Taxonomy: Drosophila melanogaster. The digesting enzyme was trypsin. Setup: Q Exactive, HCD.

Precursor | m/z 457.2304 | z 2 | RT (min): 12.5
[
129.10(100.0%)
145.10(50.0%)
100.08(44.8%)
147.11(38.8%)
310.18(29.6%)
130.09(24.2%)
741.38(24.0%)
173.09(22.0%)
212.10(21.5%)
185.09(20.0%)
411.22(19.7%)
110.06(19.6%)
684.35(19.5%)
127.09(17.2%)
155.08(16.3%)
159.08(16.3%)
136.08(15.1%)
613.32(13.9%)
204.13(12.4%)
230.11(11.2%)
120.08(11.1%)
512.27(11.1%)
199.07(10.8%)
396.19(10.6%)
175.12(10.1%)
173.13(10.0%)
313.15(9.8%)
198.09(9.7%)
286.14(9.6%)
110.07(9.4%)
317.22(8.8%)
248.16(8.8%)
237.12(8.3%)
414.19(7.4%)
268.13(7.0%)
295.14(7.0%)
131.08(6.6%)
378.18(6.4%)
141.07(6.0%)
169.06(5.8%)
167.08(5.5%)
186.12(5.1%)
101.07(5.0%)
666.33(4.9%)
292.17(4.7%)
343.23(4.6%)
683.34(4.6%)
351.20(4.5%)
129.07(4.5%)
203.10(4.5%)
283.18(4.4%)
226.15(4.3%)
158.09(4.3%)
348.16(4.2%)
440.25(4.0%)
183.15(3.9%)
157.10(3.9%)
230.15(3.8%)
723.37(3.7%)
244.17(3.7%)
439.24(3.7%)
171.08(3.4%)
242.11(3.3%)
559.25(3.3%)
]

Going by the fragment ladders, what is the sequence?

The precursor sits at m/z 457.2304 with charge 2+, so the neutral mass is 912.446 Da.

Reading from the C-terminal end, the y series starts at water plus a proton (19.018):
y1 147.11: +128.09 = K
y2 310.18: +163.07 = Y
y3 411.22: +101.04 = T
y4 512.27: +101.05 = T
y5 613.32: +101.05 = T
y? 741.38: +128.06 = a gap (could be Q, or A + G, in either order)
From the last y ion to the whole peptide (MH+): 172.07 = a gap (could be A + T, in either order)

The b ladder begins at 1.007 (a proton) and is read from the N-terminus:
b2 173.09: +172.08 = a gap (could be A + T, in either order)
b3 230.11: +57.02 = G

Across the two ladders, b 230.11 to the complement of y 613.32: 71.03 = A

So far the sequence reads <gap 172.08>GATTTYK, with masses in place of the unread parts.

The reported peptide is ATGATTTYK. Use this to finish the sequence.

- AT: calculated 172.085, observed 172.08
Whole peptide: calculated 912.455 Da, measured 912.446.

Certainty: 90%
Annotated peaks: y1-18 at 129.10, y1-17 at 130.09, imm. Y at 136.08, a2 at 145.10, y1 at 147.11, b2-18 at 155.08, b2 at 173.09, b3-18 at 212.10, b3 at 230.11, y2-18 at 292.17, y2 at 310.18, y3 at 411.22, y4 at 512.27, y5 at 613.32, y7-18 at 723.37, y7 at 741.38